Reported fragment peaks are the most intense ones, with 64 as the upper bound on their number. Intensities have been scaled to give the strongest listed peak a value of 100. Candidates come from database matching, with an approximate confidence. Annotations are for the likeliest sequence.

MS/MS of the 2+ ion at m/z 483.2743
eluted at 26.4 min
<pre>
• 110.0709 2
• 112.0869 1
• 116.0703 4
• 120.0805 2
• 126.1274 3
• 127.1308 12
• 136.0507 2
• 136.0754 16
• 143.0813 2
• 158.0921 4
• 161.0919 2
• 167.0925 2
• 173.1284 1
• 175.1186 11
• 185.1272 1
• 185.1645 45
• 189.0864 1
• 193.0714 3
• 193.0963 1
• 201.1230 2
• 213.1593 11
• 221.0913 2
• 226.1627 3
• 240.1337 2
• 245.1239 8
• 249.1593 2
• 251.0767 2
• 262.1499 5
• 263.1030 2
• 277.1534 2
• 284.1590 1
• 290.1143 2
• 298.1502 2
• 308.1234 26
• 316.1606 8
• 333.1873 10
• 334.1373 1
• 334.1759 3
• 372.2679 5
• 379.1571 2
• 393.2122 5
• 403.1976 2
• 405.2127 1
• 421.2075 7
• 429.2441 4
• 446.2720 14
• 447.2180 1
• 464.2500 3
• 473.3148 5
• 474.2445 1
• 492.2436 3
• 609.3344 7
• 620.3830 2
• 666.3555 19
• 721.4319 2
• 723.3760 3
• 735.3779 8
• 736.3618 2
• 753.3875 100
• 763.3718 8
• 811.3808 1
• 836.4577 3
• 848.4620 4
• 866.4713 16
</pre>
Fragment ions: 175.1186 y1 | 262.1499 y2 | 333.1873 y3 | 446.2720 y4 | 609.3344 y5 | 666.3555 y6 | 753.3875 y7 | 866.4713 y8 | 213.1593 b2 | 158.0921 y1-NH3 | 245.1239 y2-NH3 | 316.1606 y3-NH3 | 429.2441 y4-NH3 | 735.3779 y7-H2O | 736.3618 y7-NH3 | 848.4620 y8-H2O | 185.1645 a2 | 173.1284 LS-CO internal | 185.1272 LA internal | 193.0963 GY-CO internal | 201.1230 LS internal | 221.0913 GY internal | 249.1593 YL-CO internal | 277.1534 YL internal | 290.1143 SGY-H2O internal | 308.1234 SGY internal | 334.1759 GYL internal | 405.2127 GYLA internal | 421.2075 LSGY internal | 112.0869 imm(R-NH3) | 136.0754 imm(Y)
Suggested sequence: VLSGYLASR, firm
Modifications: none
Elemental formula: C43H72N12O13
Intensity explained: 78%
Bonds covered: 8 of 8
Residues whose order the peaks leave open: none

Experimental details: Sample from Actinosynnema pretiosum. Digestion: trypsin. Acquired on Orbitrap Fusion Lumos with HCD.